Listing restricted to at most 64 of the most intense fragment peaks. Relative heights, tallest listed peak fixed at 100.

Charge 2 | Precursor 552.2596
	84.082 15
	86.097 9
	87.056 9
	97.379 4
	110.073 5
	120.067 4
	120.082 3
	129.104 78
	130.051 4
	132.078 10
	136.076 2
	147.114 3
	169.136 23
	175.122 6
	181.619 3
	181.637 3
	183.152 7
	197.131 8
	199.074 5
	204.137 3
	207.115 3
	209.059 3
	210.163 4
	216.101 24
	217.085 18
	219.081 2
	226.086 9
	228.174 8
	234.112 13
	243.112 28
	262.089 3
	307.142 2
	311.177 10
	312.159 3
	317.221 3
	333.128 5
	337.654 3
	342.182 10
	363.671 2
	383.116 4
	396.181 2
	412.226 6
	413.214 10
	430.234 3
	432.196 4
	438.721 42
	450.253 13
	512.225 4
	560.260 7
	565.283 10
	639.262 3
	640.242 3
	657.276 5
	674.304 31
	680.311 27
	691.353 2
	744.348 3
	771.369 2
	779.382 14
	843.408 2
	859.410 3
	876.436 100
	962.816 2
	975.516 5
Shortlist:
#1 NQVAM[+15.9949]NPVNT [confident]
Mods: oxidation on M5; Theoretical neutral mass: 1102.5077 Da; Bonds covered: 8 of 9; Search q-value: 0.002; Observed mass: 1102.505 Da; Order not fixed by the main ion series: N1-Q2
Fragment annotation:
- b(6), 674.304
- b(2), 243.112
- y(2)-H2O, 216.101
- y(2)-NH3, 217.085
- y(2), 234.112
- NPV internal, 311.177
- b(3), 342.182
- b(4), 413.214
- b(2)-NH3, 226.086
- a(1), 87.056
- b(5), 560.260
- y(4)-H2O, 412.226
- b(6)-NH3, 657.276
- AM[+15.9949]N internal, 333.128
- y(1), 120.067
- VAM[+15.9949]N internal, 432.196
- y(7)-H2O, 744.348
- y(4), 430.234
- y(8)-H2O, 843.408
- b(7), 771.369

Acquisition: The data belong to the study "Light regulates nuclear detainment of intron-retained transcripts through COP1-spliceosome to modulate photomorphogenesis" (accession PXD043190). Species: Arabidopsis thaliana. Conditions of this sample: genotype: DCS2 overexpression (YFP tag); treatment: immunoprecipitation bait DCS2 (YFP tag). Protein cleavage by trypsin. Instrument: Orbitrap Fusion; fragmentation: HCD.